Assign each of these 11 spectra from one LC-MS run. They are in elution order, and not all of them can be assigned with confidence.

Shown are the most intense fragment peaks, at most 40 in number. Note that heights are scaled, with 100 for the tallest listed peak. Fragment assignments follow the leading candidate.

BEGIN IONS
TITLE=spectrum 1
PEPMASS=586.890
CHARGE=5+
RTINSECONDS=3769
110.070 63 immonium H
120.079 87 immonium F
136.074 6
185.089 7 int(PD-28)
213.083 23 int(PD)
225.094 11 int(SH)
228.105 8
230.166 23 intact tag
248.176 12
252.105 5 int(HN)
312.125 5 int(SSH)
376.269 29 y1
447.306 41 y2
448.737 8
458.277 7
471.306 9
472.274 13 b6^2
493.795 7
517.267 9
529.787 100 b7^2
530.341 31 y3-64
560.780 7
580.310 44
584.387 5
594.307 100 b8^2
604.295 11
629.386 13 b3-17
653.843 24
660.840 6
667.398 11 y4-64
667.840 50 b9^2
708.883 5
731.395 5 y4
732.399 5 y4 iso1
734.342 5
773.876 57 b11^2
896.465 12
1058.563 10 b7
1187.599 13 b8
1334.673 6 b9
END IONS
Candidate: [TMT6plex]-LRFPAEDEFPDLSSHNNHM[Oxidation]AK[TMT6plex] as its M+1 isotope
Assignment confidence: 40%
Other possibilities: [TMT6plex]-LRFPAEDEFPDLSSHNN[Deamidated]HM[Oxidation]AK[TMT6plex] 25%; [TMT6plex]-LRFPAEDEFPDLSSHN[Deamidated]NHM[Oxidation]AK[TMT6plex] 20%
Protein: Creatine kinase B-type (Ckb, Q04447)
Position in protein: 12-32
Measured neutral mass: 2929.414 Da (M+1 peak)

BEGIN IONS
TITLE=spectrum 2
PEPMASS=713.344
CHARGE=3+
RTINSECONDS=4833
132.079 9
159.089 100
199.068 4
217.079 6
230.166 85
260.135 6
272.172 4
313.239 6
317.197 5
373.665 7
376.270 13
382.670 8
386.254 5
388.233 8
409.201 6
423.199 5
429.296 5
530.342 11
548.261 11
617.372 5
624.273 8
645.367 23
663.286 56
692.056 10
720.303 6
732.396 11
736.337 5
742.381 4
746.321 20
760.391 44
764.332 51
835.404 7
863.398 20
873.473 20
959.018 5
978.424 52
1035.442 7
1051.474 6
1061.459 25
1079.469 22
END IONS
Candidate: unknown
Measured neutral mass: 2137.010 Da

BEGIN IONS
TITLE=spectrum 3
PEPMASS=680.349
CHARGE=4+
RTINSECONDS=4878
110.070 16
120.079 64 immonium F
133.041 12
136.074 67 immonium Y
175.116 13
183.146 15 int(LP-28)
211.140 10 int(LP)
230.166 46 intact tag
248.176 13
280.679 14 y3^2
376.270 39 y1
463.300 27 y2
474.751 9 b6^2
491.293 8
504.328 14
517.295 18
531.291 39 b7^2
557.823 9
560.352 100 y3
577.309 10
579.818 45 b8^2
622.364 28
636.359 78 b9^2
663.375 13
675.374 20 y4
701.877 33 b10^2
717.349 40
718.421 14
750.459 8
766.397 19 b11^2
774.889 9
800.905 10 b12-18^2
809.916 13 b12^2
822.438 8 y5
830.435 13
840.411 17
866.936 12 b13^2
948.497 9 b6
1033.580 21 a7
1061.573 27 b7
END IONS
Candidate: [TMT6plex]-YREVNGLPIMESNYFDPSK[TMT6plex] as its M+1 isotope
Assignment confidence: 99%
Formula: C117[13C]8H191N27[15N]2O36S
Calculated mass: 2716.3936 Da
Protein: NADH dehydrogenase [ubiquinone] 1 beta subcomplex subunit 11, mitochondrial (Ndufb11, O09111)
Position in protein: 126-144
Measured neutral mass: 2717.367 Da (M+1 peak)

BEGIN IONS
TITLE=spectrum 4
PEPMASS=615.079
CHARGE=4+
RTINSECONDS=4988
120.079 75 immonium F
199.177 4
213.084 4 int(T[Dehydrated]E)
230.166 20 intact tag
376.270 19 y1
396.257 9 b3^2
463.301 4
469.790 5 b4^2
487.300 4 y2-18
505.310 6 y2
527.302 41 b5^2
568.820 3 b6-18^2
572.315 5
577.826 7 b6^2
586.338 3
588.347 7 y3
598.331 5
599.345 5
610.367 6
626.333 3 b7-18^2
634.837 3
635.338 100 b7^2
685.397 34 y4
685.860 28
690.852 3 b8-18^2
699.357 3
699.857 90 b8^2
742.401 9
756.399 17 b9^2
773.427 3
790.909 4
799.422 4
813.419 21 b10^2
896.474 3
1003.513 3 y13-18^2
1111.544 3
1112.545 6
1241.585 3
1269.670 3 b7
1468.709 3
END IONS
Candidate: [TMT6plex]-GFK[TMT6plex]FDTDELNFPT[Dehydrated]EK[TMT6plex]
Assignment confidence: 85%
Formula: C106[13C]12H176N21[15N]3O32
Calculated mass: 2456.3196 Da
Protein: Sodium/potassium-transporting ATPase subunit alpha-2 (Atp1a2, Q6PIE5)
Position in protein: 565-579
Measured neutral mass: 2456.287 Da

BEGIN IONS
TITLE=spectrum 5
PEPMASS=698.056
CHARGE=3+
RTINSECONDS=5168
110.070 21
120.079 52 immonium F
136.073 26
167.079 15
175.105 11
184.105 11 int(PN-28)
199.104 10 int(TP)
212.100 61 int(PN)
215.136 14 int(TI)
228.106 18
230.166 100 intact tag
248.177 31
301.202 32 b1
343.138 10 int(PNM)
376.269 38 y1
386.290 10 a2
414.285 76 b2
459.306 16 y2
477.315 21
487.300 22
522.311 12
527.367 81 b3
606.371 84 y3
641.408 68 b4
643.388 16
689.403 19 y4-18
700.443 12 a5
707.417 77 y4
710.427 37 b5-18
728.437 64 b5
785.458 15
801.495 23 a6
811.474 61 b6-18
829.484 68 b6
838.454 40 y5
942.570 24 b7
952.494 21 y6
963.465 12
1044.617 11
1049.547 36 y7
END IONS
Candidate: [TMT6plex]-AIINSTITPNMTFT[Dehydrated]K[TMT6plex]
Assignment confidence: 80%
Measured neutral mass: 2091.146 Da

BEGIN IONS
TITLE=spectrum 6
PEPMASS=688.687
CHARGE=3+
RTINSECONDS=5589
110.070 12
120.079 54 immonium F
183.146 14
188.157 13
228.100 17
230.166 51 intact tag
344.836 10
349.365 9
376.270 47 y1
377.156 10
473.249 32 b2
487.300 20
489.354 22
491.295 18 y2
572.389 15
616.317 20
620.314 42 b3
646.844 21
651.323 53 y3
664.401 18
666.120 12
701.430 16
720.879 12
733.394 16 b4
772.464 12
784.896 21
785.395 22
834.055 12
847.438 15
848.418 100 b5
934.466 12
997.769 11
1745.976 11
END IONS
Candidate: [TMT6plex]-QN[Deamidated]FIDPLQNLC[Carbamidomethyl]DK[TMT6plex]
Assignment confidence: 75%
Other possibilities: [TMT6plex]-Q[Deamidated]NFIDPLQNLC[Carbamidomethyl]DK[TMT6plex] 20%
These differ only in where the modification sits.
Protein: Endophilin-A2 (Sh3gl1, Q62419)
Position in protein: 137-149
Measured neutral mass: 2063.039 Da

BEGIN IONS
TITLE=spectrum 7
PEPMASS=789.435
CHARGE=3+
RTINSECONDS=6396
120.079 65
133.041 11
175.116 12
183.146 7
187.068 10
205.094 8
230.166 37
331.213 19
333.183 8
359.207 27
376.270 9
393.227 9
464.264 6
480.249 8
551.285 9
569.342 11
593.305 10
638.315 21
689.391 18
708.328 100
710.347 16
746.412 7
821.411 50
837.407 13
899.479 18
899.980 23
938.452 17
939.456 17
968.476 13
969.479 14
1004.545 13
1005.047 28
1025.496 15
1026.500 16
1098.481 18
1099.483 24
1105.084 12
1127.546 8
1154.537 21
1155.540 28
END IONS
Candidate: unidentified
Measured neutral mass: 2365.283 Da

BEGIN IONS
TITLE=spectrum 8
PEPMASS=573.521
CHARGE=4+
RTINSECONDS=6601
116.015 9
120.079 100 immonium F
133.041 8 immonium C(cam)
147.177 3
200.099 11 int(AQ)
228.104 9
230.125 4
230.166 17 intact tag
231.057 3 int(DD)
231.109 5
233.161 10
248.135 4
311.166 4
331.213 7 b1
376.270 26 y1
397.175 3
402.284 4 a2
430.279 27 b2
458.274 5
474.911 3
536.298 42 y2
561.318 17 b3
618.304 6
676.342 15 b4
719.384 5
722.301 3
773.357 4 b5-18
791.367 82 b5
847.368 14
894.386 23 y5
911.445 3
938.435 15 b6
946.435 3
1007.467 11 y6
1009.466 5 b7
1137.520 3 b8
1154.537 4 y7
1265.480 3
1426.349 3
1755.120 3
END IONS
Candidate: [TMT6plex]-TVMDDFAQFLDT[Dehydrated]C[Carbamidomethyl]C[Carbamidomethyl]K[TMT6plex]
Assignment confidence: 55%
Other possibilities: [TMT6plex]-TVMDDFAQFLD[Dehydrated]TC[Carbamidomethyl]C[Carbamidomethyl]K[TMT6plex] 35%
These differ only in where the modification sits.
Protein: Albumin (Alb, P07724)
Position in protein: 570-584
Measured neutral mass: 2290.055 Da

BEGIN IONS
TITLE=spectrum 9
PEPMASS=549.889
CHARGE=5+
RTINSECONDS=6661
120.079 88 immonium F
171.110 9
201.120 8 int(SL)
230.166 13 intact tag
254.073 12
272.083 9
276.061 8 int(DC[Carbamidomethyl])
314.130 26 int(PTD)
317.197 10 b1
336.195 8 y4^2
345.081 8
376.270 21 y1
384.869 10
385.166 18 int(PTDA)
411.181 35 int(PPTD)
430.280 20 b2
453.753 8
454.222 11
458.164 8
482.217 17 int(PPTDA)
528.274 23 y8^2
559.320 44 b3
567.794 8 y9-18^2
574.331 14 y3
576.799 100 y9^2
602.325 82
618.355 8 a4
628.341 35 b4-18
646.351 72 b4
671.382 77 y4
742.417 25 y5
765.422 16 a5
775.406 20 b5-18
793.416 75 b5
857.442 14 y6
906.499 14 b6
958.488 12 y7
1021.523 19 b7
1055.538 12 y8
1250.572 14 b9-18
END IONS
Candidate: [TMT6plex]-SLESFLDC[Carbamidomethyl]SLVLPPTDAPS[Dehydrated]EK[TMT6plex]
Assignment confidence: 70%
Other possibilities: [TMT6plex]-SLESFLDC[Carbamidomethyl]SLVLPPTDAPSE[Dehydrated]K[TMT6plex] 20%
These differ only in where the modification sits.
Protein: Band 3 anion transport protein (Slc4a1, P04919)
Position in protein: 323-343
Measured neutral mass: 2744.409 Da

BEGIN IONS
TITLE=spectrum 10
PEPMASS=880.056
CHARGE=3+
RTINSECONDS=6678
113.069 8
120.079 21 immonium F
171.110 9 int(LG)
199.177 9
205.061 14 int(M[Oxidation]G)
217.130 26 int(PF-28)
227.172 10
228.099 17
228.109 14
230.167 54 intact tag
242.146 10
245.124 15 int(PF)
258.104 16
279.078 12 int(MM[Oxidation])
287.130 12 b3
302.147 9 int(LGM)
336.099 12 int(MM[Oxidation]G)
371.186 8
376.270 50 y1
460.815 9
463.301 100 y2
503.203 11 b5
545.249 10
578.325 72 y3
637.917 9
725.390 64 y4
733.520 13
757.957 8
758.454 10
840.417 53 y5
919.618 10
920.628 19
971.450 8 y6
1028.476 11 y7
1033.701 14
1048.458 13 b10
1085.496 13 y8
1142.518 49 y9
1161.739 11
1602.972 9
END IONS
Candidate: TGQTDPFLGMMM[Oxidation]GLGGGMDFDSK[TMT6plex]
Assignment confidence: 55%
Other possibilities: TGQTDPFLGMM[Oxidation]MGLGGGMDFDSK[TMT6plex] 40%
These differ only in where the modification sits.
Protein: NAD-dependent protein deacetylase sirtuin-2 (Sirt2, Q8VDQ8)
Position in protein: 290-312
Measured neutral mass: 2637.146 Da

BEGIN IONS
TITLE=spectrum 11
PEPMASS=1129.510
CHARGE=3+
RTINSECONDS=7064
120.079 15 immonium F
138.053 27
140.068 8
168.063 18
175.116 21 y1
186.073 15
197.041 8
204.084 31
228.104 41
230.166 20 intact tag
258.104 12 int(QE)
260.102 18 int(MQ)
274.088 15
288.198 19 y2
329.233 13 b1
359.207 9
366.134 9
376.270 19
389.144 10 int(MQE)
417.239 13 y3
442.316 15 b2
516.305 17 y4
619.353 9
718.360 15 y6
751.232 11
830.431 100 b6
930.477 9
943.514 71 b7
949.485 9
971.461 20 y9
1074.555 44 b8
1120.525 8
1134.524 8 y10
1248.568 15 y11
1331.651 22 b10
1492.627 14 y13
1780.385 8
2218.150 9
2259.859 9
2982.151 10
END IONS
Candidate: [TMT6plex]-VIGESDIMQEFLSESDENYN[Ammonia-loss]GVSDVELR
Assignment confidence: 70%
Measured neutral mass: 3385.508 Da

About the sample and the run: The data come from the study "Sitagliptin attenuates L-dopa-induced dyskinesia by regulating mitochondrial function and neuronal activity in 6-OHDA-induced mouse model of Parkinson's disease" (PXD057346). Sample: Mus musculus. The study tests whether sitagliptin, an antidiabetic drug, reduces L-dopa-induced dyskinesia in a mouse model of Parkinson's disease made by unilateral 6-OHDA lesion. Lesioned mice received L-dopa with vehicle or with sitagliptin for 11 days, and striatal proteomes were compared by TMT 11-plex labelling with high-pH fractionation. Conditions of this sample: run type: fraction series; material: striatum; mixed conditions: vehicle + L-dopa and sitagliptin + L-dopa; fraction: fraction 05. For digestion, trypsin was used. Fragment spectra were generated by HCD and measured on Orbitrap Exploris 240.